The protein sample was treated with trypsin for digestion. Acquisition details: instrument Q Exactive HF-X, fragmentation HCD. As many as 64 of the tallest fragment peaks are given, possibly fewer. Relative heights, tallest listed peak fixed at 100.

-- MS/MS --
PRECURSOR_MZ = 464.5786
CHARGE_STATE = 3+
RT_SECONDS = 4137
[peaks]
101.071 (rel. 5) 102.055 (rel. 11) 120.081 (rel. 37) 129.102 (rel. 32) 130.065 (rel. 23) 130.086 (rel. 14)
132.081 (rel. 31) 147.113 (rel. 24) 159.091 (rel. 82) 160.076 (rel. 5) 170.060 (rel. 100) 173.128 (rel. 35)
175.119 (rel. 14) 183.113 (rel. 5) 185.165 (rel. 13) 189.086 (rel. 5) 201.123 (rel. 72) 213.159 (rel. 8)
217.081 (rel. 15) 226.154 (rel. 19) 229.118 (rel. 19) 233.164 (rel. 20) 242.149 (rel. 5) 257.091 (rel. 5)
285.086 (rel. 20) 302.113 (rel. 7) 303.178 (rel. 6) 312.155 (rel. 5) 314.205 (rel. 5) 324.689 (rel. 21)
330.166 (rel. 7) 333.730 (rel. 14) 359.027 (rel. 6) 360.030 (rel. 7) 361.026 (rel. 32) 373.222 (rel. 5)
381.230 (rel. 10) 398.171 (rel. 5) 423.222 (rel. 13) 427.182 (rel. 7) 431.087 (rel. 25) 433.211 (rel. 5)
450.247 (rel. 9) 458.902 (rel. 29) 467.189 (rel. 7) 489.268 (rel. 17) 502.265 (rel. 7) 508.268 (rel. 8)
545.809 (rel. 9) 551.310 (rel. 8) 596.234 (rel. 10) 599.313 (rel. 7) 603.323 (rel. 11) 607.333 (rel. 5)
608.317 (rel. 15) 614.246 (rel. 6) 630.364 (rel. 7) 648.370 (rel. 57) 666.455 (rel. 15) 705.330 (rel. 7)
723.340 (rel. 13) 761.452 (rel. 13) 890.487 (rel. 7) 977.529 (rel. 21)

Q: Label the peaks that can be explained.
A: 147.113 (y1); 423.222 (y3); 648.370 (y5); 324.689 (y5++); 761.452 (y6); 381.230 (y6++); 977.529 (y8); 489.268 (y8++); 545.809 (y9++); 603.323 (y10++); 302.113 (b2); 129.102 (y1-H2O); 130.086 (y1-NH3); 630.364 (y5-H2O); 458.902 (precursor-NH3+++); 312.155 (LSE-H2O internal); 330.166 (LSE internal); 373.222 (PKF internal); 502.265 (PKFE internal); 102.055 (E immonium); 120.081 (F immonium); 159.091 (W immonium)

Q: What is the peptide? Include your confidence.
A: WDLSELPKFEK (confidence 99%)

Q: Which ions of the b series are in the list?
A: b2.